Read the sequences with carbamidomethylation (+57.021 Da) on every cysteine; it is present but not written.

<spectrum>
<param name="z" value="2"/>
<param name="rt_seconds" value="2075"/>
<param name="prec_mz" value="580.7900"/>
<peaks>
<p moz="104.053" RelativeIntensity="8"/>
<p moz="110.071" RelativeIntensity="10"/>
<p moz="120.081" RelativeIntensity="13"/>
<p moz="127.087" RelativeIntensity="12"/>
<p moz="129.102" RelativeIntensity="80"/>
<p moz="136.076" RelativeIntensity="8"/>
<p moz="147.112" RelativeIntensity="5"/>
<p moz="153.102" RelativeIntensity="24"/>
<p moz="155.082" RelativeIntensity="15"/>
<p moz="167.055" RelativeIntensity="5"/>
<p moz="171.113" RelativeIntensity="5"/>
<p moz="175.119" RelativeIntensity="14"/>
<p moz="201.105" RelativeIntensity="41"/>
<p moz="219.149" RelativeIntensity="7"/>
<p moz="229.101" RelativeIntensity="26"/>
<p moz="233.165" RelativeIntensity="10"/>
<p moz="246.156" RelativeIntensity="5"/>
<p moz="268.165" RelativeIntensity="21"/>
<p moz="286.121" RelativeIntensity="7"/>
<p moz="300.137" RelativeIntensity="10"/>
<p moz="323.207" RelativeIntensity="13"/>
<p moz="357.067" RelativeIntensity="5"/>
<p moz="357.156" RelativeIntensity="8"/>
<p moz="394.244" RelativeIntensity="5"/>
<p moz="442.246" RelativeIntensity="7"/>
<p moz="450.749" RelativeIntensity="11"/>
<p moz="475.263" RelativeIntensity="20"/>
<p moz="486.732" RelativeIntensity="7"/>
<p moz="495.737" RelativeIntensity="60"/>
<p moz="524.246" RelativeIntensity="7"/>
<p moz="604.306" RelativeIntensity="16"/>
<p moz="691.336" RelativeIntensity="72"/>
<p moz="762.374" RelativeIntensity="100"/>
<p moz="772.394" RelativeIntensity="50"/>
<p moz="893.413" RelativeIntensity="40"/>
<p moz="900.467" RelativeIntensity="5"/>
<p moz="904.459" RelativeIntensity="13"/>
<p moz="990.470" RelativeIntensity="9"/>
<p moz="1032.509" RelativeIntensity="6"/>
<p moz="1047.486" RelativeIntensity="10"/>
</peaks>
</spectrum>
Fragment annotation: {"y1": 175.12, "y2": 246.16, "y4": 475.26, "y5": 604.31, "y6": 691.34, "y7": 762.37, "y8": 893.41, "y9": 990.47, "y9++": 495.74, "y10": 1047.49, "y10++": 524.25, "b2": 171.11, "b3": 268.17, "y9-H2O++": 486.73, "b2-H2O": 153.10, "internal GP-CO": 127.09, "internal GP": 155.08, "internal PM-CO": 201.11, "internal PM": 229.10, "internal GPM": 286.12, "internal PMA": 300.14, "Imm-M": 104.05}
Top hit: LGPMASETQAR [0.99]
Protein match: Apolipoprotein E (NOP53, A0ABI7Y5R7) | Residues: 313-323 | Measured neutral mass: 1159.565 Da | Peptide ends: one end was not made by the enzyme | Residues whose order the peaks leave open: T8-Q9

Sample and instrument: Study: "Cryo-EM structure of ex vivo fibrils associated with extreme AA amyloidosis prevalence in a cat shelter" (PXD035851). Sampled organism(s): Felis catus. Experimental condition: strain: domestic short hair; material: kidney; health: AA amyloidosis with renal failure; setting: animal shelter. The digest was prepared with trypsin. MS/MS on Q Exactive, fragmentation by HCD.